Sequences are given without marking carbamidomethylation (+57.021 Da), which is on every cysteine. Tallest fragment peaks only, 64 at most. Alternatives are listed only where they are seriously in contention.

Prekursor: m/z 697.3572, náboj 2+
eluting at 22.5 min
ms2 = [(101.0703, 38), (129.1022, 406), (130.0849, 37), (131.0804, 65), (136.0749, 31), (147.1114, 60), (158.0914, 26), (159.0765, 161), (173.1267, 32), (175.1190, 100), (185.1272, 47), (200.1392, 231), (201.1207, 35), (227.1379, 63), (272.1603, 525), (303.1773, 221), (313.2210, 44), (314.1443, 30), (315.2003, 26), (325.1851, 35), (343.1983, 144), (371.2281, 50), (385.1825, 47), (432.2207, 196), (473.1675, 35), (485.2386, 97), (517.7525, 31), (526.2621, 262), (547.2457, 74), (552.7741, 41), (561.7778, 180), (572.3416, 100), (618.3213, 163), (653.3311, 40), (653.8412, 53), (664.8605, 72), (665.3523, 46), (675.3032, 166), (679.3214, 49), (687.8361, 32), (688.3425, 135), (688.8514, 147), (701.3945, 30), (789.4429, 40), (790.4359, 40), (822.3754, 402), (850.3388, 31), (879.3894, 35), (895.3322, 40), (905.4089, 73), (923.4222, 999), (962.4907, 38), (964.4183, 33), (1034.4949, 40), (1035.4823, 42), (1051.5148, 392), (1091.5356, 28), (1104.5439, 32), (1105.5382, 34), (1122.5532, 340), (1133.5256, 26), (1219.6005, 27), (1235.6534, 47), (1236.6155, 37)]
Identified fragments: y(1) (175.1190) | y(2) (303.1773) | y(3) (432.2207) | y(4) (547.2457) | y(5) (675.3032) | y(6) (822.3754) | y(7) (923.4222) | y(8) (1051.5148) | y(8) 2+ (526.2621) | y(9) (1122.5532) | y(9) 2+ (561.7778) | y(10) 2+ (618.3213) | y(11) 2+ (653.8412) | b(2) (159.0765) | b(3) (272.1603) | b(4) (343.1983) | b(6) (572.3416) | b(9) (962.4907) | b(10) (1091.5356) | b(11) (1219.6005) | y(1)-NH3 (158.0914) | y(7)-H2O (905.4089) | y(8)-NH3 (1034.4949) | y(8)-NH3 2+ (517.7525) | y(9)-H2O (1104.5439) | y(9)-NH3 (1105.5382) | y(9)-H2O 2+ (552.7741) | b(4)-H2O (325.1851) | b(7)-H2O (701.3945) | a(2) (131.0804) | a(4) (315.2003) | int(AL) (185.1272) | int(AK) (200.1392) | int(LAK) (313.2210) | immonium Q (101.0703)
Suggested sequence: SALAKTFQDEQR
Confidence: 0.99
PTMs: none; Chemical formula: C59H96N18O21; Calculated mass: 1392.6997 Da; Precursor error: +0.1 ppm; Share of listed intensity explained: 75%; Measured neutral mass: 1392.700 Da

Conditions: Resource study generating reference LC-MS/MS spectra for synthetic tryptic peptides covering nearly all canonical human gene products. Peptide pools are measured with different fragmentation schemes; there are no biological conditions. The sample: run type: standard. Dissociation method: HCD. These are synthetic peptides, not a digest.